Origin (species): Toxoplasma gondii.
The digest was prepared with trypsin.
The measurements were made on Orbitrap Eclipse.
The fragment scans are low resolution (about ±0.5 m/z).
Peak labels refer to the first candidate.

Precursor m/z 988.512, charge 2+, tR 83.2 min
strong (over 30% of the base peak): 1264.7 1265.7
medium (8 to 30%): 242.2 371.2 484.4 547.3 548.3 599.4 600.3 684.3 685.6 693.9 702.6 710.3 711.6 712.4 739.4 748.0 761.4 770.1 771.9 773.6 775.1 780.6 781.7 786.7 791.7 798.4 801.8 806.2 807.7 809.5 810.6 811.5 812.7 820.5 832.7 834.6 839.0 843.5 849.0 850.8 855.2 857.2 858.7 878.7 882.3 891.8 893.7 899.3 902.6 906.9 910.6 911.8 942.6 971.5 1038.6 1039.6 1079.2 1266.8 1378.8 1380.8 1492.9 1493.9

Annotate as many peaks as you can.
547.3 y4; 710.3 y5; 811.5 y6; 1038.6 y8; 1264.7 y10; 1492.9 y12; 242.2 b2; 371.2 b3; 484.4 b4; 599.4 b5; 809.5 b7; 684.3 a6; 548.3 y4 13C; 1265.7 y10 13C; 1493.9 y12 13C

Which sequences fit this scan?
IQELDLPEQVTYPQFR [very strong, 99%]

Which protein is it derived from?
Calmodulin (TGME49_305050, A0A125YT26), residues 41 to 56.